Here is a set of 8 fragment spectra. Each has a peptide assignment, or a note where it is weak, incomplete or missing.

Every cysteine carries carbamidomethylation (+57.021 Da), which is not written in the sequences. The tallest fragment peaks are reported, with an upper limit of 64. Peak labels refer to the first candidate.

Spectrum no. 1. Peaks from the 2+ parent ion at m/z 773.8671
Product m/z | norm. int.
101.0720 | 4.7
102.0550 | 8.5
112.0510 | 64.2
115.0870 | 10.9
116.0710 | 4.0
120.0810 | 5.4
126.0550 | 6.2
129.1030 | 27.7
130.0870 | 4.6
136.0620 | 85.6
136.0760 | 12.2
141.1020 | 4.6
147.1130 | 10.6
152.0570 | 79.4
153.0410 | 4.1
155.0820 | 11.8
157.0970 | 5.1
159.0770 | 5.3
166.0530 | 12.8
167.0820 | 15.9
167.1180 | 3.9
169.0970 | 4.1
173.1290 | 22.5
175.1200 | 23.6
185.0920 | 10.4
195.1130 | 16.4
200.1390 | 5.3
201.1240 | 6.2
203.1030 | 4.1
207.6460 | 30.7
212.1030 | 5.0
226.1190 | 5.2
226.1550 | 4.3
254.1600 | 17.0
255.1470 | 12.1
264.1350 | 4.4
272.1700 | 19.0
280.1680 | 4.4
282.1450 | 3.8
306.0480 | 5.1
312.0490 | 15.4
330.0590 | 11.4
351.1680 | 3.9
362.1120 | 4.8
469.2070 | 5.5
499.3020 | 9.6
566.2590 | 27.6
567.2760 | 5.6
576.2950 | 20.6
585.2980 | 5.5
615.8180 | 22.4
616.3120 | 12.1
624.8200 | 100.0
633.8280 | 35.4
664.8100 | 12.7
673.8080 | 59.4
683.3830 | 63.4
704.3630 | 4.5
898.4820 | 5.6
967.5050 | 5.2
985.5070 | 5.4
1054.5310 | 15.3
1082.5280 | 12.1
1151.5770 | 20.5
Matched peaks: 173.1290 a_2; 175.1200 y_1; 201.1240 b_2; 254.1600 y_2-H2O; 255.1470 y_2-NH3; 272.1700 y_2; 280.1680 b_3-H2O; 362.1120 int(PPS[Phospho]); 499.3020 y_5; 576.2950 y_13-H3PO4^2+; 624.8200 y_14-H3PO4^2+; 664.8100 y_14-H2O^2+; 673.8080 y_14^2+; 683.3830 y_7; 898.4820 y_10; 967.5050 y_11-H2O; 985.5070 y_11; 1054.5310 y_12-H3PO4; 1151.5770 y_13-H3PO4
Match: SLPPS[Phospho]SGGTPSGGLPR 80% / SLPPSS[Phospho]GGTPSGGLPR 15%
From protein: Serine/threonine-protein kinase (prk-3, Q1K6P8) | Protein positions: 19-34

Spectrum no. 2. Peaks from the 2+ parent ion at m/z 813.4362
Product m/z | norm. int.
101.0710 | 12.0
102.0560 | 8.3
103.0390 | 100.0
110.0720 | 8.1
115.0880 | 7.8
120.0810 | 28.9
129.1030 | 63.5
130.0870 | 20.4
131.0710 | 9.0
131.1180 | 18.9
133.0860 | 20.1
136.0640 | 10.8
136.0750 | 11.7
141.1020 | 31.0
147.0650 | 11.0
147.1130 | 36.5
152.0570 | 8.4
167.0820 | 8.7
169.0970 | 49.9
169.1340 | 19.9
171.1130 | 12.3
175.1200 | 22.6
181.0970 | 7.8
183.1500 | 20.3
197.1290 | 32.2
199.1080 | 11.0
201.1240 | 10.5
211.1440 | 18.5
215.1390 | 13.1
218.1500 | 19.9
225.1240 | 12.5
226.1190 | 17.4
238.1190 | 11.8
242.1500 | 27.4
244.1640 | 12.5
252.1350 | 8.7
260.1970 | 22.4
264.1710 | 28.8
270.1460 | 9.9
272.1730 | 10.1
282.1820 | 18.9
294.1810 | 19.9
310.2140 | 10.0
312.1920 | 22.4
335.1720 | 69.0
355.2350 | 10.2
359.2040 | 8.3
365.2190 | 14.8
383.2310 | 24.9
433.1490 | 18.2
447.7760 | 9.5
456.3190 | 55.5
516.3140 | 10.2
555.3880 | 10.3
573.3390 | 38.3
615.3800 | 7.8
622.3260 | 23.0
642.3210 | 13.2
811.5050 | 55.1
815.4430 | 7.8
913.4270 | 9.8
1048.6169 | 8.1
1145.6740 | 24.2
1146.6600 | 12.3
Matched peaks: 129.1030 y_1-H2O; 130.0870 y_1-NH3; 141.1020 a_2; 147.1130 y_1; 169.0970 b_2; 201.1240 y_2-NH3; 218.1500 y_2; 252.1350 int(PPG); 264.1710 b_3-H2O; 282.1820 b_3; 294.1810 int(PLT-H2O); 312.1920 int(PLT); 355.2350 a_4; 365.2190 b_4-H2O; 383.2310 b_4; 433.1490 int(PPGT[Phospho]); 447.7760 y_9-H3PO4^2+; 516.3140 y_5; 573.3390 y_12-H3PO4^2+; 615.3800 y_6; 622.3260 y_12^2+; 811.5050 y_8; 1048.6169 y_11-H3PO4; 1145.6740 y_12-H3PO4
Match: APLTPPGT[Phospho]PVVNALAK 99%
Explained intensity: 44% | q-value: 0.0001 | From protein: inositol-3-phosphate synthase (inl, Q1K6Y9) | Protein positions: 494-509

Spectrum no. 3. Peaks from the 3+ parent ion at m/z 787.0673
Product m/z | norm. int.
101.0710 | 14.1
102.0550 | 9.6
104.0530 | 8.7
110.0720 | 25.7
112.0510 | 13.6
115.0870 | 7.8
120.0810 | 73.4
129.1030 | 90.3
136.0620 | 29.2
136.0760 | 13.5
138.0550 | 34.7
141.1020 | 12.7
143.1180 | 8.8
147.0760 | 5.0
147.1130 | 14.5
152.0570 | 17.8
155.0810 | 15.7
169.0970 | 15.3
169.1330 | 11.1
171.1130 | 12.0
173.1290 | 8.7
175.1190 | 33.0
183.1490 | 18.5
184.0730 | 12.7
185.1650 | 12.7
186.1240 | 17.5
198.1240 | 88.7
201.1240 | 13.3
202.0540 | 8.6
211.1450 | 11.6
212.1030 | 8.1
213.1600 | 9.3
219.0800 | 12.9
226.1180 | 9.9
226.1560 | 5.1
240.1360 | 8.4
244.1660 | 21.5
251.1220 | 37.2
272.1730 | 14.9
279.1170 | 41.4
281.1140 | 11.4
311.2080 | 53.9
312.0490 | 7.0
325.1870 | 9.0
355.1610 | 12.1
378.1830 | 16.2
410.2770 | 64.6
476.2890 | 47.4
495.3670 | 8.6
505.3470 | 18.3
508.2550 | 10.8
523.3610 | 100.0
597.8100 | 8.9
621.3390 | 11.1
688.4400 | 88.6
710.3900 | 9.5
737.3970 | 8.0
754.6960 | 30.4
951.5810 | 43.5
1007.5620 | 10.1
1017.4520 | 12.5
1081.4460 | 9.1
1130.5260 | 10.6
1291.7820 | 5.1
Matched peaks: 101.0710 imm Q; 102.0550 imm E; 104.0530 imm M; 120.0810 imm F; 129.1030 y_1-H2O; 147.1130 y_1; 155.0810 b_2-CH4SO; 219.0800 b_2; 226.1560 y_2-H2O; 244.1660 y_2; 476.2890 y_8^2+; 951.5810 y_8; 1291.7820 y_12
Match: AM[Oxidation]TS[Phospho]PEQVQGGLLPPRPLFPK 75% / AM[Oxidation]T[Phospho]SPEQVQGGLLPPRPLFPK 15%
From protein: Cell cycle inhibitor Nif1 (NCU08606, V5IRB8) | Protein positions: 218-238

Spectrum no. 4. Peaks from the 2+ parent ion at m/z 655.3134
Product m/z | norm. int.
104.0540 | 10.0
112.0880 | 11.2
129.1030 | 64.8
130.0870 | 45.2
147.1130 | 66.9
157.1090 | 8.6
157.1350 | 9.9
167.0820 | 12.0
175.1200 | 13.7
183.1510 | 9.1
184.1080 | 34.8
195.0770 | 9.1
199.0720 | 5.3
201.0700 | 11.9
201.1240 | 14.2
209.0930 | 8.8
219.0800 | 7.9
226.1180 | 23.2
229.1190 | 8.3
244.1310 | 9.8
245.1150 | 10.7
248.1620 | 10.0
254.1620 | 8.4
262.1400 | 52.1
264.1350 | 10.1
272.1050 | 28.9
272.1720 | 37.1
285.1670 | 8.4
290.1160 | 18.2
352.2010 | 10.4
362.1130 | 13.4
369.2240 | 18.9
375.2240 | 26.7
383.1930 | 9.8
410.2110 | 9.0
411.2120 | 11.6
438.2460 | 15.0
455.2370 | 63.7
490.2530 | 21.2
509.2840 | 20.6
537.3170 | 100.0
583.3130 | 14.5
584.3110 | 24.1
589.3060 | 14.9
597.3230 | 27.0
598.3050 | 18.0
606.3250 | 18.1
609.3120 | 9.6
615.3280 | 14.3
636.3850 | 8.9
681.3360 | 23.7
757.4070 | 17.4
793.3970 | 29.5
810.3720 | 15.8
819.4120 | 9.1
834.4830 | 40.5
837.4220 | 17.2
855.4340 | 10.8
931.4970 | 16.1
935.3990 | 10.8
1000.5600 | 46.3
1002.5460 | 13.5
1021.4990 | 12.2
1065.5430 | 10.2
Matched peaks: 112.0880 imm R-NH3; 129.1030 y_1-H2O; 130.0870 y_1-NH3; 147.1130 y_1; 244.1310 y_2-H2O; 245.1150 y_2-NH3; 262.1400 y_2; 285.1670 b_2; 375.2240 y_3; 383.1930 int(PGID); 455.2370 b_4-H3PO4; 490.2530 y_4; 606.3250 precursor-H3PO4^2+; 609.3120 b_6-H3PO4; 757.4070 y_7; 837.4220 b_8-H3PO4; 935.3990 b_8; 1065.5430 b_10-H3PO4
Match: RQTS[Phospho]PGIDLDK 80% / RQT[Phospho]SPGIDLDK 15%
From protein: Ribosome biogenesis protein Alb1 (NCU01458, A3RNI0) | Protein positions: 24-34

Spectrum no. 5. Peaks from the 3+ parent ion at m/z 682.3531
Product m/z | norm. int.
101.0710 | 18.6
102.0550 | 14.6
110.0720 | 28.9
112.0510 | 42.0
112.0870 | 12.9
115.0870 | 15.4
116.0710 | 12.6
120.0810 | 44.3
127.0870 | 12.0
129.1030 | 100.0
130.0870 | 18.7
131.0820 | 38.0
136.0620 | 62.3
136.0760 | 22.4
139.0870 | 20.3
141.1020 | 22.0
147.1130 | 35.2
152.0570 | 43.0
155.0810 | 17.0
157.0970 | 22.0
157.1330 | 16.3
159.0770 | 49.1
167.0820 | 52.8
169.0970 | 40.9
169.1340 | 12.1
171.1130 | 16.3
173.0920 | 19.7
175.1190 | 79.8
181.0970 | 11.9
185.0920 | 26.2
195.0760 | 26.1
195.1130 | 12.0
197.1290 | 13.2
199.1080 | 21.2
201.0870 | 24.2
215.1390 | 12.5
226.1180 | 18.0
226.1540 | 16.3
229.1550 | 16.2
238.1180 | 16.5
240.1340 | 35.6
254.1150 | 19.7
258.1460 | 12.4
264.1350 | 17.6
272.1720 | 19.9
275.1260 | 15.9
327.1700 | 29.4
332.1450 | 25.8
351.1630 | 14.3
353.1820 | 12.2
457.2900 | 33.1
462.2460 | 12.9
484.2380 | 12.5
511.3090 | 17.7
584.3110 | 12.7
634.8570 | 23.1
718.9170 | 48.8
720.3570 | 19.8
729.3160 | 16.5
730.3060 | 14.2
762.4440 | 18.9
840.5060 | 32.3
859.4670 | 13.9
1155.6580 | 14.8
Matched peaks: 112.0870 imm R-NH3; 131.0820 a_2; 159.0770 b_2; 175.1190 y_1; 240.1340 b_3-H2O; 258.1460 b_3; 327.1700 b_4-H3PO4; 353.1820 int(PSPA); 457.2900 y_4; 718.9170 y_14^2+; 840.5060 y_8; 1155.6580 y_11
Match: SAVS[Phospho]PSPALSDIGTPKPGKR 85%
Explained intensity: 25% | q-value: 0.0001 | From protein: SUN domain-containing protein (NCU04440, Q7RZ34) | Protein positions: 10-29

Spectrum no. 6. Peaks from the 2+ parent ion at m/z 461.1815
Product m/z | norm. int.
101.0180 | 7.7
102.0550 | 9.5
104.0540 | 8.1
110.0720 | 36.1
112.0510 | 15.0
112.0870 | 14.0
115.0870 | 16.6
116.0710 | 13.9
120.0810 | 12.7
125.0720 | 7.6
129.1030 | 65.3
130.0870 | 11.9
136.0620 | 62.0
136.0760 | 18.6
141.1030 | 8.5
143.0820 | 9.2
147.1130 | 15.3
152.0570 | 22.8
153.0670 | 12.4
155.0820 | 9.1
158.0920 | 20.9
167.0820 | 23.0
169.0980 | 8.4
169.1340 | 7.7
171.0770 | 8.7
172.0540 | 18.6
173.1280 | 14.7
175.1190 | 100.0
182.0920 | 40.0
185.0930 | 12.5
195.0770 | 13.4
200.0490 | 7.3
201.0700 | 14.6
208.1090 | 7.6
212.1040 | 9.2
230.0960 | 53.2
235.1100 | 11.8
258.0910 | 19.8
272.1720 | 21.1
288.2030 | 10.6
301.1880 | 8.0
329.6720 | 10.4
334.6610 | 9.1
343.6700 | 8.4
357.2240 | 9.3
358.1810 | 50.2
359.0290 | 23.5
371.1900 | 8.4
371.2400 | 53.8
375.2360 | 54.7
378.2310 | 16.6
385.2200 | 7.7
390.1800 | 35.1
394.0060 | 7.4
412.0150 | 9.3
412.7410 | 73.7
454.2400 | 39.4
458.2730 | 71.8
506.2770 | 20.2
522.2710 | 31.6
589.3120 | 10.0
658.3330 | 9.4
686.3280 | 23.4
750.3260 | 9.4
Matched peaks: 104.0540 imm M; 112.0870 imm R-NH3; 158.0920 y_1-NH3; 171.0770 b_2-H3PO4; 175.1190 y_1; 288.2030 y_2; 357.2240 y_3-H2O; 375.2360 y_3; 458.2730 y_4-CH4SO; 522.2710 y_4; 589.3120 y_5-CH4SO
Match: TS[Phospho]MM[Oxidation]SLR 70% / TS[Phospho]M[Oxidation]MSLR 20% / T[Phospho]SMM[Oxidation]SLR 10%
From protein: Vacuolar aspartyl aminopeptidase Lap4 (NCU04192, Q1K7D9) | Protein positions: 13-19

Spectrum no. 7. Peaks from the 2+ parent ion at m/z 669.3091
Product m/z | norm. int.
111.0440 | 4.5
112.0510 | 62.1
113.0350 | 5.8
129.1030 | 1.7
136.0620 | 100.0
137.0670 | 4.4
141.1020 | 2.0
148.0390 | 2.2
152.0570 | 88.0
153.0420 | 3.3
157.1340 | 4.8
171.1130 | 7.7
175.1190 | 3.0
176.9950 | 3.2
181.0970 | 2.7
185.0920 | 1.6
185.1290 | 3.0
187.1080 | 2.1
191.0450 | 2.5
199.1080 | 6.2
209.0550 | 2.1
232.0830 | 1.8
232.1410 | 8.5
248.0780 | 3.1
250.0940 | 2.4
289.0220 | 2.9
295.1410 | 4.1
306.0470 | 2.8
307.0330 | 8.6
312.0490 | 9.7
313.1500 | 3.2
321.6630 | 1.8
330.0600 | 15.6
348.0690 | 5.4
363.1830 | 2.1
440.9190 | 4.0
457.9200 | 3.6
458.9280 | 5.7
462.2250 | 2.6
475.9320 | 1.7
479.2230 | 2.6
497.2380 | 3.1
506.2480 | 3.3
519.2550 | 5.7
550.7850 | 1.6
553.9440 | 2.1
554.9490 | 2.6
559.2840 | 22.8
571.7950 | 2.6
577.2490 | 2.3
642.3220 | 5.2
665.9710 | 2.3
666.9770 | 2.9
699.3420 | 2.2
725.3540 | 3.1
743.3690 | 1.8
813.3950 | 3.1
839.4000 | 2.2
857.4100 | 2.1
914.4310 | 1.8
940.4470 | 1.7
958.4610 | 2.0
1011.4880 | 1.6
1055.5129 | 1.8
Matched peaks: 157.1340 a_2; 175.1190 y_1; 185.1290 b_2; 232.1410 y_2; 321.6630 y_6-H3PO4^2+; 559.2840 y_5; 577.2490 y_10^2+; 642.3220 y_6-H3PO4; 743.3690 y_7-H3PO4; 857.4100 y_8-H3PO4; 958.4610 y_9-H3PO4; 1055.5129 y_10-H3PO4
Match: IAPTNTT[Phospho]PTEGR 90%
Explained intensity: 12% | From protein: Kelch domain-containing protein-containing protein (pod-4, Q7SG00) | Protein positions: 37-48

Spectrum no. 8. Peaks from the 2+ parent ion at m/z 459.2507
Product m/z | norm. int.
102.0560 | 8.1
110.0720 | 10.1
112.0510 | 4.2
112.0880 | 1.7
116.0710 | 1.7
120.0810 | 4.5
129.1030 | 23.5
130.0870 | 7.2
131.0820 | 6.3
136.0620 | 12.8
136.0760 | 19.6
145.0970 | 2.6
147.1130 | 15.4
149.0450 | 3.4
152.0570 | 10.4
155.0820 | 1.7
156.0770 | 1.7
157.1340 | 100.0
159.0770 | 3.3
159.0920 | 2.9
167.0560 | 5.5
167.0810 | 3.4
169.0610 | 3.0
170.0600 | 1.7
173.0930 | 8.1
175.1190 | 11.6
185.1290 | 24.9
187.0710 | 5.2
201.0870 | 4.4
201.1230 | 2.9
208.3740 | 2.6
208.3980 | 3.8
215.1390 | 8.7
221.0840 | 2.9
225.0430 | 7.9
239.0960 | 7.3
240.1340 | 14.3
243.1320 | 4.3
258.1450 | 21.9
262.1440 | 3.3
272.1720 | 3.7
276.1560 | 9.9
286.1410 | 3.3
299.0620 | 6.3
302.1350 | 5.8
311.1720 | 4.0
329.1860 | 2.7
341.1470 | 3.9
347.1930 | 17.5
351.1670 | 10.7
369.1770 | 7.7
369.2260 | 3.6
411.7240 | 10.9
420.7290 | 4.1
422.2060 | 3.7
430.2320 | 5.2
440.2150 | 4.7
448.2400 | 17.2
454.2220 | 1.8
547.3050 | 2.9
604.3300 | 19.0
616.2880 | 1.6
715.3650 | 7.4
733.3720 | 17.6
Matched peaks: 102.0560 imm E; 129.1030 y_1-H2O; 130.0870 y_1-NH3; 145.0970 int(TA-CO); 147.1130 y_1; 155.0820 int(TA-H2O); 157.1340 a_2; 159.0770 int(EG-CO); 169.0610 int(EG-H2O); 173.0930 int(TA); 185.1290 b_2; 187.0710 int(EG); 201.0870 int(AE); 201.1230 int(VT); 215.1390 int(LE-CO); 243.1320 int(LE); 258.1450 y_2-H2O; 276.1560 y_2; 286.1410 int(EGV); 302.1350 int(TAE); 329.1860 y_3-H2O; 347.1930 y_3; 430.2320 y_4-H2O; 448.2400 y_4; 547.3050 y_5; 604.3300 y_6; 715.3650 y_7-H2O; 733.3720 y_7
Match: ALEGVTAEK 99%
Explained intensity: 63% | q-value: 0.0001 | From protein: Cytochrome b-c1 complex subunit 2, mitochondrial (ucr-1, O60044) | Protein positions: 412-420

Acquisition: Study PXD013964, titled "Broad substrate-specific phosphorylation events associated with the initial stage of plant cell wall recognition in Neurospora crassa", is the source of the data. This sample is of Neurospora crassa origin. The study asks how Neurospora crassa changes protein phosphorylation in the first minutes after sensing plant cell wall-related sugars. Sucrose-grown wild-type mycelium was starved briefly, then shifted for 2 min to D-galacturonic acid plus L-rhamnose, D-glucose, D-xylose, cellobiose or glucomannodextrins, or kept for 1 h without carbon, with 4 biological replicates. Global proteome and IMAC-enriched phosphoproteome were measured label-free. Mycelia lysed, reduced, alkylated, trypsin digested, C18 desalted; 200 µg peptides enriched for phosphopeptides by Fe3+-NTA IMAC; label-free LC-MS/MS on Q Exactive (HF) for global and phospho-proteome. The sample was digested using trypsin.